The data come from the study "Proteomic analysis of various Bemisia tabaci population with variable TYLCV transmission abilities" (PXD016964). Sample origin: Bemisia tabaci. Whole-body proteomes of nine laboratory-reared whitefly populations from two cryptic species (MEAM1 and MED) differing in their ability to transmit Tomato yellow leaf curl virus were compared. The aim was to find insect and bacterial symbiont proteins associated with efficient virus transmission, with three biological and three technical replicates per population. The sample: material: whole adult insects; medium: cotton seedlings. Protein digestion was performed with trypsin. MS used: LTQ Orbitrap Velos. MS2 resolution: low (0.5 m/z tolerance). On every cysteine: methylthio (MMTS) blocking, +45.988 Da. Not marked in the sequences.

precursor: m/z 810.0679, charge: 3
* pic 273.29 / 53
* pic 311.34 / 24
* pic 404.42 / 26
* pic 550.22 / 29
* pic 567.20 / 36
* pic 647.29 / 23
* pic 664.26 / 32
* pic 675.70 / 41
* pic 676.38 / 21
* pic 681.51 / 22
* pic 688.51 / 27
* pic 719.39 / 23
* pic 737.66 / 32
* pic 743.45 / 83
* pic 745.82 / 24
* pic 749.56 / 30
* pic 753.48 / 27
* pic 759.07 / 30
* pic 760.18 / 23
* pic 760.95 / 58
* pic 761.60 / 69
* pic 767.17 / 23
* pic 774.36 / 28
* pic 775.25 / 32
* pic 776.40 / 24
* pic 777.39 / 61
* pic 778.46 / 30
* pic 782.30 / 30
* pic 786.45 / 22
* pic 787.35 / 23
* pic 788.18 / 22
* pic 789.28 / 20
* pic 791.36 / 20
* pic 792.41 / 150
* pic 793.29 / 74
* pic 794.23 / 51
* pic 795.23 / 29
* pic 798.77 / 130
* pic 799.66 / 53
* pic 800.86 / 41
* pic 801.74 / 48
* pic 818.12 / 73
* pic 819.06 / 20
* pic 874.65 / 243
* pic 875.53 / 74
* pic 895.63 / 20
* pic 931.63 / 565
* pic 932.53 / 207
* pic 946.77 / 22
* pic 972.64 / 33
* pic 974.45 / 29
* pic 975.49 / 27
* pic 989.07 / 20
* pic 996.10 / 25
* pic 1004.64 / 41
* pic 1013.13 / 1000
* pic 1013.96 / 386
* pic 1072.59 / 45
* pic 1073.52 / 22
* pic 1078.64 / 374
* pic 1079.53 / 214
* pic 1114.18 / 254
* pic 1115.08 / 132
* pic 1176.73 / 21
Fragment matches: 774.36 is y7; 974.45 is y9; 760.95 is y14++; 818.12 is y15++; 874.65 is y16++; 931.63 is y17++; 1013.13 is y18++; 1078.64 is y19++; 1114.18 is y20++; 743.45 is y20+++; 273.29 is b3; 567.20 is b5; 550.22 is b5-NH3; 664.26 is b6-NH3
Top hit: SNAMYNLNNAFDVAEDKLGLTK - 90%
PTMs: none | Chemical formula: C105H166N28O36S | Theoretical neutral mass: 2427.1740 Da | Matched intensity: 52% | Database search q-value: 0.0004 | Source protein: Spectrin beta chain (BEMITA_LOCUS6349, A0A9P0F436) | Position in protein: 224-245 | Observed mass: 2427.182 Da | Order not shown by the fragments: S1-N2, N9-V13, A14-E15, D16-K22